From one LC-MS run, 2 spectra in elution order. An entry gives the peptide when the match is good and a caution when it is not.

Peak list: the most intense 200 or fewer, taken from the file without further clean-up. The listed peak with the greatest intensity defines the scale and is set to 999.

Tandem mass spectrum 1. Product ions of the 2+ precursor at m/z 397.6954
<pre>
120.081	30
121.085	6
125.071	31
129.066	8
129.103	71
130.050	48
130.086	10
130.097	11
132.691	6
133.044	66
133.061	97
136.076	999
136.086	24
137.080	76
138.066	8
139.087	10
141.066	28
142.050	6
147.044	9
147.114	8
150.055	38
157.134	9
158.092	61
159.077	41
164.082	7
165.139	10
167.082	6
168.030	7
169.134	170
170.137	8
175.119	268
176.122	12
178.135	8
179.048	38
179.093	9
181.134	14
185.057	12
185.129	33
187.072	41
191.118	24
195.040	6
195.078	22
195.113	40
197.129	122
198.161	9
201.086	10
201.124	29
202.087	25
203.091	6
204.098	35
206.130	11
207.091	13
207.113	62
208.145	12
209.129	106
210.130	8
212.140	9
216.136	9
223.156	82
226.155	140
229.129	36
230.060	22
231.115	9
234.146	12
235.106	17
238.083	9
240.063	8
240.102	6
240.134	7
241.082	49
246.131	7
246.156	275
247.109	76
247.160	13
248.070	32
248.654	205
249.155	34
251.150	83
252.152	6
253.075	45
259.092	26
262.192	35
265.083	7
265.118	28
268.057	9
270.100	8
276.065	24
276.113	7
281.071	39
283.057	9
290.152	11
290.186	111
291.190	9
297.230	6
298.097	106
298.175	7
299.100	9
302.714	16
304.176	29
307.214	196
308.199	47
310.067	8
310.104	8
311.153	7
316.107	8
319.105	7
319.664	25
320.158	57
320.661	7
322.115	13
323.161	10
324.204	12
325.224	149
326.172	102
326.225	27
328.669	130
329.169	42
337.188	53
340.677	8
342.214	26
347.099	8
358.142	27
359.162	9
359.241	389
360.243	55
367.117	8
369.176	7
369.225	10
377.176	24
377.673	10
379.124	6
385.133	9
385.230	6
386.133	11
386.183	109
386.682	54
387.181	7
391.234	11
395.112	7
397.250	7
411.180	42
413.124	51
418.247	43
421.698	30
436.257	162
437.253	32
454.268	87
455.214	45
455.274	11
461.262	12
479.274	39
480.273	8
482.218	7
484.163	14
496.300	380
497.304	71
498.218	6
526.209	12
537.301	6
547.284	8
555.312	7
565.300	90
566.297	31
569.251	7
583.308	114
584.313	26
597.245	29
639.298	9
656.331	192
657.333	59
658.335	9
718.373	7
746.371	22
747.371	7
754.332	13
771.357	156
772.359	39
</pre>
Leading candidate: unidentified

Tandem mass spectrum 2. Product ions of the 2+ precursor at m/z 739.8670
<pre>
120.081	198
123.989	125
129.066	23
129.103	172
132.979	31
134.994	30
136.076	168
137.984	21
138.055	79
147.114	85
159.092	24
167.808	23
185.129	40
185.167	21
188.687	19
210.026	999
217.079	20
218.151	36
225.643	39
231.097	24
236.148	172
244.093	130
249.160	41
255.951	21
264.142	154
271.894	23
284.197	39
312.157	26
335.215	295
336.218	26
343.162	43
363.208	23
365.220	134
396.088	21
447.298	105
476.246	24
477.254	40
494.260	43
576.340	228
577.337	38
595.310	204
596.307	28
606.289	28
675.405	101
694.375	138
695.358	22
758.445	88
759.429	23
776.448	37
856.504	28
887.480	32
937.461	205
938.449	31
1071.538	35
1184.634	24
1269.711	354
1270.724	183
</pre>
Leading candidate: no peptide assigned

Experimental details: The sample was sourced from Homo sapiens. Conditions of this sample: material: serum; clinical group: HLA-conferred type 1 diabetes risk. Proteolytic enzyme: trypsin. Spectra were recorded on Q Exactive HF using HCD fragmentation.